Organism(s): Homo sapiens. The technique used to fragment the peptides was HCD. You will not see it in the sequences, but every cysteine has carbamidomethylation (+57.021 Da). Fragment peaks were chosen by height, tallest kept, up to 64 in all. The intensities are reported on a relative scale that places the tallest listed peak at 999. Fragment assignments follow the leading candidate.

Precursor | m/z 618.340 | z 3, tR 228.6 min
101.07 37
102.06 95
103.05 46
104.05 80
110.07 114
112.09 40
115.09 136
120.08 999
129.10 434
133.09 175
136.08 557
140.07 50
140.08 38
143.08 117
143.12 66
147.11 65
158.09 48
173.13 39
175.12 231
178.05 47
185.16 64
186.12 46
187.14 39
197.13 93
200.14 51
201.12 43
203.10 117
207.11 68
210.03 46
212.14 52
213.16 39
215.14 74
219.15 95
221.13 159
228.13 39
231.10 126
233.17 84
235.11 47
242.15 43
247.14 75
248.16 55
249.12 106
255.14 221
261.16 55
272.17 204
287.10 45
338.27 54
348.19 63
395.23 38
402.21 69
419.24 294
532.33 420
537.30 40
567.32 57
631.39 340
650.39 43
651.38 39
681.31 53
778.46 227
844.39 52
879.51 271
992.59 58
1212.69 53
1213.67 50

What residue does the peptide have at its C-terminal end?
The residue is arginine (R).

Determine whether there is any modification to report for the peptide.
None.

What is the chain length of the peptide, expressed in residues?
It contains 17 residues.

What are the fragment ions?
112.09 (imm(R-17)) | 115.09 (a2) | 120.08 (imm(F)) | 136.08 (imm(Y)) | 143.08 (b2) | 158.09 (y1-17) | 175.12 (y1) | 185.16 (int VL-28) | 187.14 (int IT-28) | 197.13 (int IT-18) | 200.14 (int NI-28) | 213.16 (int VL) | 215.14 (int IT) | 219.15 (int FV-28) | 221.13 (int TF-28) | 228.13 (int NI) | 233.17 (int LF-28) | 242.15 (b3) | 247.14 (int FV) | 249.12 (int TF) | 255.14 (y2-17) | 261.16 (int LF) | 272.17 (y2) | 287.10 (int GDN) | 348.19 (int TFV) | 402.21 (y3-17) | 419.24 (y3) | 532.33 (y4) | 631.39 (y5) | 778.46 (y6) | 844.39 (b9-17) | 879.51 (y7) | 992.59 (y8) | 1212.69 (y10)

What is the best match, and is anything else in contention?
- AAVGDNIGYITFVLFPR (almost certain)

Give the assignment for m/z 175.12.
The peak at m/z 175.12 is the ion y1, which here means the last residue (R), charge 1+.